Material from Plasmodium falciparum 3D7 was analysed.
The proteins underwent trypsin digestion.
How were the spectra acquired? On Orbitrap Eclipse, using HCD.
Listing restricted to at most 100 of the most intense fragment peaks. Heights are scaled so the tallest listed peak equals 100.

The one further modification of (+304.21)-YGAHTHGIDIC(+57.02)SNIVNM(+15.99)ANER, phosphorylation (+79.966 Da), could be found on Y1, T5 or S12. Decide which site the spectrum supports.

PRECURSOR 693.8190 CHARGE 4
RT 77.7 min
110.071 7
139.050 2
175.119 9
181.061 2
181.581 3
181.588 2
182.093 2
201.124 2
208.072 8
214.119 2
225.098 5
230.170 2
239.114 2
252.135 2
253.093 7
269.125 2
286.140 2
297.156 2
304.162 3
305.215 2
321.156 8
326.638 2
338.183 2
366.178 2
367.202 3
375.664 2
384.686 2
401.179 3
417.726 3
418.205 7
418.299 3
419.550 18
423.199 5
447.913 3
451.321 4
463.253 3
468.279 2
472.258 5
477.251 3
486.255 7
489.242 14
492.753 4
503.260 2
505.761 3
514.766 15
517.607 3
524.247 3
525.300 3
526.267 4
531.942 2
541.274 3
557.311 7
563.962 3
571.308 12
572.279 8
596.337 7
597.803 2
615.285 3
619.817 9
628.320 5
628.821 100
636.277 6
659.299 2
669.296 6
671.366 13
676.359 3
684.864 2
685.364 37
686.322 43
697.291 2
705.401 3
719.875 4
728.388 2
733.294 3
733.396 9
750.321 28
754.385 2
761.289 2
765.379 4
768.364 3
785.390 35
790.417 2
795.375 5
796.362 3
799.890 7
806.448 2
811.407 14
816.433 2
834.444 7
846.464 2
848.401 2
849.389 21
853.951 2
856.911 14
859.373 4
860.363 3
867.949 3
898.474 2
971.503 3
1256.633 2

With the modification on S12 there is a fit to b9³⁺ at 419.550, b9²⁺ at 628.821 and b10²⁺ at 685.364; with it on T5 there is not. b9³⁺ at 419.550, b9²⁺ at 628.821 and b10²⁺ at 685.364 can be explained by S12 but not by Y1. Answer: S12 ((+304.21)-YGAHTHGIDIC(+57.02)S(+79.97)NIVNM(+15.99)ANER).

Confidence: 0.99
Annotated peaks: 110.071 = imm H, 175.119 = y1, 214.119 = int(VN), 239.114 = int(HT), 286.140 = int(GID), 304.162 = y2, 305.215 = tag ion, 367.202 = b4²⁺, 375.664 = y6²⁺, 401.179 = y3-NH3, 417.726 = b5²⁺, 418.205 = y3, 419.550 = b9³⁺, 423.199 = int(HGID), 468.279 = b1, 477.251 = b6-H2O²⁺, 486.255 = b6²⁺, 489.242 = y4, 505.761 = b7-H2O²⁺, 514.766 = b7²⁺, 525.300 = b2, 571.308 = b8²⁺, 572.279 = y5-CH4SO, 596.337 = b3, 619.817 = b9-H2O²⁺, 628.821 = b9²⁺, 636.277 = y5, 676.359 = b10-H2O²⁺, 685.364 = b10²⁺, 686.322 = y6-CH4SO, 705.401 = a4, 733.294 = y6-NH3, 733.396 = b4, 750.321 = y6, 765.379 = b11²⁺, 785.390 = y7-CH4SO, 799.890 = b12-H3PO4²⁺, 806.448 = a5, 816.433 = b5-H2O, 834.444 = b5, 849.389 = y7, 856.911 = b13-H3PO4²⁺, 898.474 = y8-CH4SO, 971.503 = b6, 1256.633 = b9